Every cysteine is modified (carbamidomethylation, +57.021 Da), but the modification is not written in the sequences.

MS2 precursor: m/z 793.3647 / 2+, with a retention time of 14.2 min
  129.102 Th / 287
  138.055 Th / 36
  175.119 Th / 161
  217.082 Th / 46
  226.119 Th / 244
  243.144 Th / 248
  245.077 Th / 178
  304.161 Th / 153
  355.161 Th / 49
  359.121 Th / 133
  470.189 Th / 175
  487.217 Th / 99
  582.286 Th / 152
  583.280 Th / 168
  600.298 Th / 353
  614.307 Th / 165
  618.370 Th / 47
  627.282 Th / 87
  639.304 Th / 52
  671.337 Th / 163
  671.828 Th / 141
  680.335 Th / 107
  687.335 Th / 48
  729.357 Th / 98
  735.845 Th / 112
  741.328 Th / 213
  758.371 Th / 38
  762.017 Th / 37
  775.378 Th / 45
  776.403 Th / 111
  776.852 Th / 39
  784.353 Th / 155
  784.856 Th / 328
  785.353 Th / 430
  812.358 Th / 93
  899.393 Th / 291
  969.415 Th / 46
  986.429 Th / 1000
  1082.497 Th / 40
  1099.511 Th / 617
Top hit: DENKLSSANGHEER
Estimated confidence: near certain
Monoisotopic mass: 1584.7128 Da; Explained intensity: 80%; Source protein: RNA-binding protein 39 (RBM39, Q14498); Species: Homo sapiens; Measured neutral mass: 1584.715 Da
Interpreted peaks: y1 (175.12); y2 (304.16); y5 (627.28); y6 (741.33); y7 (812.36); y8 (899.39); y9 (986.43); y10 (1099.51); y11^2 (614.31); y12^2 (671.34); y13^2 (735.85); b2 (245.08); b3 (359.12); b4 (487.22); b5 (600.30); b6 (687.34); y10-NH3 (1082.50); b4-NH3 (470.19); b5-H2O (582.29); b5-NH3 (583.28); a2 (217.08); precursor-H2O^2 (784.35); precursor-NH3^2 (784.86); int NK (243.14); precursor-NH3^2 iso1 (785.35)

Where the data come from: Source organism: Homo sapiens. Recorded for this sample: extract: whole proteome; method: triplex SILAC (light/medium/heavy), basic reversed-phase fractionation, Q Exactive; silac mix: light DMSO, medium lenalidomide 1 uM, heavy lenalidomide 10 uM; fraction: 04. Proteolytic enzyme: trypsin. Fragmentation: HCD.